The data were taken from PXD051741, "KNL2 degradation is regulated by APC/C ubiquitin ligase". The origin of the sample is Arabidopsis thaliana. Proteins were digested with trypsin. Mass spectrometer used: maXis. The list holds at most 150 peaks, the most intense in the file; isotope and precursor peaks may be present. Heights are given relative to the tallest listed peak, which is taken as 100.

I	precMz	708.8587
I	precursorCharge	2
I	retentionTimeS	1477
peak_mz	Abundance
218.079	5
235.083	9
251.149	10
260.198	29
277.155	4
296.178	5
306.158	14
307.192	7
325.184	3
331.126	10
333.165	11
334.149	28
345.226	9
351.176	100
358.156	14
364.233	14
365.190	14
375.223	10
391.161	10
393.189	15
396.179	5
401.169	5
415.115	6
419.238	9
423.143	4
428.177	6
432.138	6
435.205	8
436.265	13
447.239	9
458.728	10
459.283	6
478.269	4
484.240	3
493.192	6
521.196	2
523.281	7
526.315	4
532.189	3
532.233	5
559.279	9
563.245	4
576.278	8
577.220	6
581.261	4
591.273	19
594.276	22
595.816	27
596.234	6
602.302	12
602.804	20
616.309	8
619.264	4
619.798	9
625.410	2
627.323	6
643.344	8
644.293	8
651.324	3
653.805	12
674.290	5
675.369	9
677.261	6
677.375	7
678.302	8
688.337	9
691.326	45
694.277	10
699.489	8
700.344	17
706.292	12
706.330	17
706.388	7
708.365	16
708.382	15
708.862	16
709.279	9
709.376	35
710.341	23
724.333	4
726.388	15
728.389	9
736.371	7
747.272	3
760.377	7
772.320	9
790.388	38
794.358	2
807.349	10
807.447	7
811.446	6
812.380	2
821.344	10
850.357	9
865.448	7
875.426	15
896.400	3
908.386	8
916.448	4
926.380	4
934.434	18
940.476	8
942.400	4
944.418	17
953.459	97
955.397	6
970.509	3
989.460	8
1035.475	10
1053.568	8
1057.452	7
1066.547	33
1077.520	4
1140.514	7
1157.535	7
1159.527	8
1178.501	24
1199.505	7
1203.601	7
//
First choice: VNHIYVNSDDIK
ID confidence: confident
Molecular formula: C62H97N17O21 | Monoisotopic mass: 1415.7045 Da | Precursor mass error: -1.2 ppm | Intensity explained: 38% | Cleavages seen: 7 of 11 | Observed mass: 1415.703 Da
Fragment annotation:
  351.176 b3
  953.459 y8
  691.326 y6
  790.388 y7
  1066.547 y9
  260.198 y2
  334.149 b3-NH3
  700.344 prec-NH3^2+
  708.862 prec^2+
  726.388 b6
  365.190 internal NHI
  602.302 y10^2+
  333.165 b3-H2O
  375.223 y3
  559.279 y5-H2O
  447.239 b4-NH3
  1157.535 b10
  1140.514 b10-NH3
  1203.601 y10
  627.323 b5
  432.138 internal NSDD
  674.290 y6-NH3